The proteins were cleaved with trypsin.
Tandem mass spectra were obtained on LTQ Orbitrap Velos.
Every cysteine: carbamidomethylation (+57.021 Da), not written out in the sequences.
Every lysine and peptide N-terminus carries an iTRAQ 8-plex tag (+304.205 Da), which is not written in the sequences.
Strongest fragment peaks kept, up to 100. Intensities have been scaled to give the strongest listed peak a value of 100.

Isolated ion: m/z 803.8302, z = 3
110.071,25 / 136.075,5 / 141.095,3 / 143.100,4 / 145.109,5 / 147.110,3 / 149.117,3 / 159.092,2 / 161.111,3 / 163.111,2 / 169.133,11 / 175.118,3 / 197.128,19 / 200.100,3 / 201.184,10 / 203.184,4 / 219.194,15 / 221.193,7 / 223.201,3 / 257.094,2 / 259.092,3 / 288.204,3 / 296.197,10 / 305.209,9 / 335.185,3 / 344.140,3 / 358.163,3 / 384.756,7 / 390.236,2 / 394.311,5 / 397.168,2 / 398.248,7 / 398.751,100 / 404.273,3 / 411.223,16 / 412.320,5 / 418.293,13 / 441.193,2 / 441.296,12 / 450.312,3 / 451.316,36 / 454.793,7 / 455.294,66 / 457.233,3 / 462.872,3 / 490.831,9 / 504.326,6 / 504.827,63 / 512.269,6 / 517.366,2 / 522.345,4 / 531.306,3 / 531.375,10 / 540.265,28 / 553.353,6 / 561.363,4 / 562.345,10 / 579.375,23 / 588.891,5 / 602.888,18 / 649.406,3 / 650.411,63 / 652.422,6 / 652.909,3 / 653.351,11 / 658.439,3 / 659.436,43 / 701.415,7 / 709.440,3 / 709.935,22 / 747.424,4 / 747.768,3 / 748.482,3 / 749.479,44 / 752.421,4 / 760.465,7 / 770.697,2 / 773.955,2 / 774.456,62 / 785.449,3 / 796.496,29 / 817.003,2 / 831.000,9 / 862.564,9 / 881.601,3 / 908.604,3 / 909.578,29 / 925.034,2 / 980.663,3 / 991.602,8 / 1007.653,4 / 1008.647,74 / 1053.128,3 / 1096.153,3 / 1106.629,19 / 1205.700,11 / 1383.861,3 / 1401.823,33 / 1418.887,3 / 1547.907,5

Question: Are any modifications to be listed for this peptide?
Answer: No modifications to list.

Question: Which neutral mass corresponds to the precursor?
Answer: Applying (m/z − 1.00728) × 3 yields 2408.469 Da.

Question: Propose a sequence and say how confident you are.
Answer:
1. LLQHLVPVVDEIVAQK 99%

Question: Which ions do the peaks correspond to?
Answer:
451.32  y_1
579.38  y_2
650.41  y_3
749.48  y_4
862.56  y_5
991.60  y_6
1106.63  y_7
1205.70  y_8
1401.82  y_10
701.42  y_10²⁺
418.29  b_1
531.38  b_2
659.44  b_3
796.50  b_4
398.75  b_4²⁺
909.58  b_5
455.29  b_5²⁺
1008.65  b_6
504.83  b_6²⁺
553.35  b_7²⁺
602.89  b_8²⁺
652.42  b_9²⁺
709.94  b_10²⁺
1547.91  b_11
774.46  b_11²⁺
831.00  b_12²⁺
561.36  y_2-H2O
562.35  y_2-NH3
390.24  b_4-NH3²⁺
169.13  int. VP-CO
197.13  int. VP
296.20  int. VPV
411.22  int. PVVD
540.27  int. PVVDE
653.35  int. PVVDEI
110.07  imm. H
305.21  tag ion

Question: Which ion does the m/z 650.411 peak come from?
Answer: m/z 650.411 is due to y_3, that is, the last 3 residues (AQK), charge 1+.

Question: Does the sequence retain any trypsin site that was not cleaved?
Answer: No missed sites.

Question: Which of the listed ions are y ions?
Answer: y1, y2, y3, y4, y5, y6, y7, y8 and y10.

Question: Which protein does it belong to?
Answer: Protein HID1 (PTTT1_LOCUS30260, A0A8J9SBW7), residues 442 to 457.